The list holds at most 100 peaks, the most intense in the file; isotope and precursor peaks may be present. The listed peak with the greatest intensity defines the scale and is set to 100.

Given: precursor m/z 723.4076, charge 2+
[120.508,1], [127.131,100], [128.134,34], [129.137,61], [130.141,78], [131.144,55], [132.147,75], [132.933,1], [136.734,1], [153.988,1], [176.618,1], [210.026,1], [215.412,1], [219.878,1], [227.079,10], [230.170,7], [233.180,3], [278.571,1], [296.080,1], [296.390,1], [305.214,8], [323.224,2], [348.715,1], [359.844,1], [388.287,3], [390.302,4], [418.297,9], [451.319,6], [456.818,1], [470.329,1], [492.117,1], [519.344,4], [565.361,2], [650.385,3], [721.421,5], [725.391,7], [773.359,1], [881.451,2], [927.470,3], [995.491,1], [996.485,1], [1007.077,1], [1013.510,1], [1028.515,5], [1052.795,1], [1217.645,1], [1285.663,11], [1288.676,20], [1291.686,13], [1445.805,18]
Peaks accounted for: 451.319 is y1; 565.361 is y2; 725.391 is y3; 927.470 is y5; 1028.515 is y6; 418.297 is b1; 519.344 is b2; 650.385 is b3; 721.421 is b4; 881.451 is b5; 995.491 is b6; 390.302 is a1; 1445.805 is precursor; 305.214 is cleaved tag; 127.131 is reporter; 128.134 is reporter; 129.137 is reporter; 130.141 is reporter; 131.144 is reporter; 132.147 is reporter
Putative peptide: (tmtpro)-LTMAC(cam)NK(tmtpro) (confidence 0.98)
Modified residues: a TMTpro tag on the N-terminus, carbamidomethylation on C5 and a TMTpro tag on K7
Calculated monoisotopic mass: 1444.8027 Da
Explained intensity: 84%
Bond coverage: 6 of 6
Protein match: Filaggrin-2 (FLG2, Q5D862)
Residues: 81-87
Taxon: Homo sapiens

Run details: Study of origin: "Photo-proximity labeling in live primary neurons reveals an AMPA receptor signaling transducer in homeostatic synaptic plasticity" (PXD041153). The sample under study is from Rattus norvegicus. Experimental condition: material: primary neurons. The proteins underwent trypsin digestion. Data acquired on Orbitrap Exploris 480. Processing: isotope clusters collapsed and converted to charge 1; other peaks left as measured.